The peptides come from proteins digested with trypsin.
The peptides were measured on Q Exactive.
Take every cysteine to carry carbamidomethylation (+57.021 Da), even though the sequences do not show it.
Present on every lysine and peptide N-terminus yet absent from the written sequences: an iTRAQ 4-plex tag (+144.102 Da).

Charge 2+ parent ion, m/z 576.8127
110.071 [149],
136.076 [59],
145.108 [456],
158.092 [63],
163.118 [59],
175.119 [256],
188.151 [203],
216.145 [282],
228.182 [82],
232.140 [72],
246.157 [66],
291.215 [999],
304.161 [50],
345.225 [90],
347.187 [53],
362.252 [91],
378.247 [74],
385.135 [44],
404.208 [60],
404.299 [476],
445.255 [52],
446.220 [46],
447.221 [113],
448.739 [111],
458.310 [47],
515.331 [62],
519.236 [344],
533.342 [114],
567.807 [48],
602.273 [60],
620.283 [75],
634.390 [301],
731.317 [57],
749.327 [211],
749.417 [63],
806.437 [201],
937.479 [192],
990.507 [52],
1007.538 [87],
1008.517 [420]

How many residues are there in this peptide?
Residues: 8.

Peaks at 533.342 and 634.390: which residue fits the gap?
gap=101.048; residue=threonine (T); residue mass=101.048

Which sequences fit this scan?
AMGDTEIK
How sure: confident
Next best: nothing close

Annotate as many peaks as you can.
ion	m/z
cleaved tag	145.108
a1	188.151
b1	216.145
y1	291.215
b2	347.187
b3	404.208
y2	404.299
y3-H2O	515.331
b4	519.236
y3	533.342
prec-H2O++	567.807
b5-H2O	602.273
b5	620.283
y4	634.390
b6-H2O	731.317
b6	749.327
y5	749.417
y6	806.437
y7	937.479